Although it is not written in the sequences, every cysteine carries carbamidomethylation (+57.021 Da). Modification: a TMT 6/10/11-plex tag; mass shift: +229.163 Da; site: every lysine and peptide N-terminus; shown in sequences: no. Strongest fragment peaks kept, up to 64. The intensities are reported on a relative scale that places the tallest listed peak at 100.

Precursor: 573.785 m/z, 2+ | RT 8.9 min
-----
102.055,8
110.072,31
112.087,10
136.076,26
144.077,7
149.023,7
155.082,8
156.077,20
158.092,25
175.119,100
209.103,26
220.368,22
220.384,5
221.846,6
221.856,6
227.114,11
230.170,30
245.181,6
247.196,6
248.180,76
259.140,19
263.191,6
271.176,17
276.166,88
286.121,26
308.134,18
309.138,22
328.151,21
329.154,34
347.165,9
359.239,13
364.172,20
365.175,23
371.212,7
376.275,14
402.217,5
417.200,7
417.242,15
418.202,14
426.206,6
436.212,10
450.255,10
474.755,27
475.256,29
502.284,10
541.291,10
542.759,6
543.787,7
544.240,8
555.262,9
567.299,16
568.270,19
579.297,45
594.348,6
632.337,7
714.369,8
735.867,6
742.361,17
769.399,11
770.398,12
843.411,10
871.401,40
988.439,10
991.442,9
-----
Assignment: YGEYETR [95%]
Modifications: only the fixed ones; Molecular formula: C48[13C]4H76N11[15N]O17; Theoretical neutral mass: 1145.5556 Da; Bond coverage: 5 of 6; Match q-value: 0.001; Source protein: Indolepyruvate oxidoreductase subunit IorA (iorA, A0ABX6NCR0); Location: 350-356; Residues whose order the peaks leave open: Y1-G2
What each peak is: 175.119 is y1; 276.166 is y2; 568.270 is y4; 450.255 is b2; 579.297 is b3; 742.361 is b4; 871.401 is b5; 158.092 is y1-NH3; 259.140 is y2-NH3; 714.369 is a4; 843.411 is a5; 102.055 is Imm-E; 112.087 is Imm-R-NH3; 136.076 is Imm-Y; 230.170 is intact tag

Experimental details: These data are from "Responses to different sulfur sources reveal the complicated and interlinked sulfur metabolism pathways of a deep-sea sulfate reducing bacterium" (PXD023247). Sample origin: Oceanidesulfovibrio marinus. Sample details: run type: fraction series; strain: CS1; material: cells. enzyme=trypsin. Setup: Q Exactive Plus, HCD.